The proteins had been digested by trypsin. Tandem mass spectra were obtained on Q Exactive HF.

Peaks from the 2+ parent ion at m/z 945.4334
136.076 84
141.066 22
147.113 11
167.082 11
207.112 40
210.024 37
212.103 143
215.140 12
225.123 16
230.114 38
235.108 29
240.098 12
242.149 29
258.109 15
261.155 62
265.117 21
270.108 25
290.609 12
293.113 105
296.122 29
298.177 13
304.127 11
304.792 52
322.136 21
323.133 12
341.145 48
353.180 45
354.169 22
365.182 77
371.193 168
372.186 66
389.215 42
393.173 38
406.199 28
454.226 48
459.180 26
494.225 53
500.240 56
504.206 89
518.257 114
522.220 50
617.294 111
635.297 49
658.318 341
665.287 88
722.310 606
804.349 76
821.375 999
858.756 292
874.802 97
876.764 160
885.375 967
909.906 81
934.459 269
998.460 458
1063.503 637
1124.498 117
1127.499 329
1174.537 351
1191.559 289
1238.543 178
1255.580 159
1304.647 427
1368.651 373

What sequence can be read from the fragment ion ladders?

Converting the precursor at m/z 945.4334 (2+) to neutral mass gives 1888.852 Da.

With water plus a proton (19.018) as the starting point, the y ladder from the C-terminus reads:
y1 147.113: +128.095 = K
y2 261.155: +114.042 = N
y3 389.215: +128.060 = Q
y4 518.257: +129.042 = E
y5 665.287: +147.030 = M(+15.99)
y6 722.310: +57.023 = G
y7 885.375: +163.065 = Y
y8 998.460: +113.085 = L/I
y9 1127.499: +129.039 = E
y11 1368.651: +241.152 = a gap consistent with L/I + Q
Between the last y ion and the whole peptide (MH+): 521.21 = a gap that this step does not resolve

Series: b; read from: N-terminus; start: a proton (1.007):
b ion 230.114: +229.107 = a gap consistent with Q + T
b ion 393.173: +163.059 = Y
b ion 522.220: +129.047 = E
b ion 635.297: +113.077 = L/I

From b 635.297, y 1127.499 and the neutral mass: 128.07 = Q

So far the sequence reads <gap 229.107>YELQELYGM(+15.99)EQNK, with masses in place of the unread parts. L = Leu or Ile.

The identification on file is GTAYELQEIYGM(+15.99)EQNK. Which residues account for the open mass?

Gap 229.107 -> GTA (229.106)
Total: 1888.851 Da calculated, 1888.852 Da from the precursor.

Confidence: 99%
What each peak is: 821.375 y7-CH4SO, 885.375 y7, 1063.503 y9-CH4SO, 722.310 y6, 998.460 y8, 1304.647 y11-CH4SO, 1368.651 y11, 658.318 y6-CH4SO, 1127.499 y9, 1191.559 y10-CH4SO, 934.459 y8-CH4SO, 1238.543 y10-NH3, 371.193 internal-ELQ, 1255.580 y10, 212.103 b3-H2O, 518.257 y4, 617.294 b6-H2O, 293.113 internal-YE, 504.206 b5-H2O, 665.287 y5, 136.076 imm(Y), 365.182 a4, 372.186 y3-NH3, 261.155 y2, 500.240 y4-H2O, 494.225 a5, 522.220 b5, 635.297 b6, 353.180 internal-ELQ-H2O, 389.215 y3, 207.112 internal-AY-CO, 230.114 b3, 393.173 b4, 235.108 internal-AY, 242.149 internal-LQ, 406.199 internal-YEL, 141.066 b2-H2O, 265.117 internal-YE-CO, 258.109 internal-QE, 240.098 internal-QE-H2O, 147.113 y1